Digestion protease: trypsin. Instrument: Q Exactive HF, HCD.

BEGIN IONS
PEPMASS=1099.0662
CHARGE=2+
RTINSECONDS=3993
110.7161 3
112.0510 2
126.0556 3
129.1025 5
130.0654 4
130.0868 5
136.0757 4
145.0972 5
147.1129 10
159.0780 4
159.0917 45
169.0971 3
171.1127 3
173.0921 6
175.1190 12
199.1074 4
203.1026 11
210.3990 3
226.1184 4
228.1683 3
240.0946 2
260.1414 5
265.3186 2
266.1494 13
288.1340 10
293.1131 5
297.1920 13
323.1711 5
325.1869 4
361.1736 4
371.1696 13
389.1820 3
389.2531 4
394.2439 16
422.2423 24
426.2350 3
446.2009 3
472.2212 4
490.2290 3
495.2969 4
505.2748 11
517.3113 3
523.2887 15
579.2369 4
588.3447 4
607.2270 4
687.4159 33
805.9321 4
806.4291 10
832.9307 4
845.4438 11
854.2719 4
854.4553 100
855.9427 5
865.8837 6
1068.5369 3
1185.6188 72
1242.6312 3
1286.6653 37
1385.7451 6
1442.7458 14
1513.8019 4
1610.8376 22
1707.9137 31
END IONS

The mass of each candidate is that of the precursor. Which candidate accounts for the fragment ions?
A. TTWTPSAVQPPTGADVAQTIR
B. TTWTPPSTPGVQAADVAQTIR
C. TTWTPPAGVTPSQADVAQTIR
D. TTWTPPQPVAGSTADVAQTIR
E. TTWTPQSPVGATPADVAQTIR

Answer: C (TTWTPPAGVTPSQADVAQTIR). Match counts for b and y ions: 12 for A, 13 for B, 17 for C, 14 for D and 12 for E.

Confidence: almost certain, 99%
Identified fragments:
| m/z | ion |
|---|---|
| 159.0917 | imm W |
| 169.0971 | int PA |
| 171.1127 | int VA |
| 175.1190 | y1 |
| 199.1074 | int TP |
| 203.1026 | b2 |
| 226.1184 | int PAG |
| 260.1414 | int TW-CO |
| 266.1494 | int PPA |
| 288.1340 | int TW |
| 323.1711 | int PPAG |
| 325.1869 | int PAGV |
| 371.1696 | b3-H2O |
| 389.1820 | b3 |
| 389.2531 | y3 |
| 422.2423 | int PPAGV |
| 426.2350 | int PAGVT |
| 472.2212 | b4-H2O |
| 490.2290 | b4 |
| 517.3113 | y4 |
| 523.2887 | int PPAGVT |
| 588.3447 | y5 |
| 687.4159 | y6 |
| 805.9321 | y16^2 |
| 845.4438 | y17-H2O^2 |
| 854.4553 | y17^2 |
| 1185.6188 | y11 |
| 1286.6653 | y12 |
| 1385.7451 | y13 |
| 1442.7458 | y14 |
| 1513.8019 | y15 |
| 1610.8376 | y16 |
| 1707.9137 | y17 |